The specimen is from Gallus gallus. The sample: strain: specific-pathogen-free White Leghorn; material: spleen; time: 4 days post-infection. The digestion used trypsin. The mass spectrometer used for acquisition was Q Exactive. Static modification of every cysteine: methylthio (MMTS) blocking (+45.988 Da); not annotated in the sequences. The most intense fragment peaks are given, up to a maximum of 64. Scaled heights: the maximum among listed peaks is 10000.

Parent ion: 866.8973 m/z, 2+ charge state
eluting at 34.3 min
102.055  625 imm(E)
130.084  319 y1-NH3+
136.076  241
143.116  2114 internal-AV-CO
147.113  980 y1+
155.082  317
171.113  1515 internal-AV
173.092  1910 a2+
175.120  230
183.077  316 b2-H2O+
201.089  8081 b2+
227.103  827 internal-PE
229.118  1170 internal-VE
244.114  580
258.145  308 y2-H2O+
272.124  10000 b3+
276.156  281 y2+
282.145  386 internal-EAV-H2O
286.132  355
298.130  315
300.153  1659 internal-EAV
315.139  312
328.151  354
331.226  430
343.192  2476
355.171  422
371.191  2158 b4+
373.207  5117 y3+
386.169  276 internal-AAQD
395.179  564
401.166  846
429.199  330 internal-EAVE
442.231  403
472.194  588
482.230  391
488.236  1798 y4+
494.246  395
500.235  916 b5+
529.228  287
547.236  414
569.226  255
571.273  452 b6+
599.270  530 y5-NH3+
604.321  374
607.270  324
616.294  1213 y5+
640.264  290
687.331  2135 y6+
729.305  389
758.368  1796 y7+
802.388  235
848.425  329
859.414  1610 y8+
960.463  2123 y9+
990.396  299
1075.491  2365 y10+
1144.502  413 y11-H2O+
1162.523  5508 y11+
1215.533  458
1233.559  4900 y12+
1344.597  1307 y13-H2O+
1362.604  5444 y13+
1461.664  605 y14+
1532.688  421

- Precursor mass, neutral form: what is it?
  Evaluating 2 × (m/z − 1.00728) gives 1731.780 Da.

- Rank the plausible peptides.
  AEAVEASDTTAAQDPEK - 99%

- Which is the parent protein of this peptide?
  Matrin-3 (MATR3, A0A8V0XTL6), residues 791 to 807 (not unique: other genes encoding it, 1).

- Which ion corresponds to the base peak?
  At m/z 272.124: b3+, corresponding to the first 3 residues (AEA), charge 1+.

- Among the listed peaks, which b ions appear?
  b2, b3, b4, b5 and b6.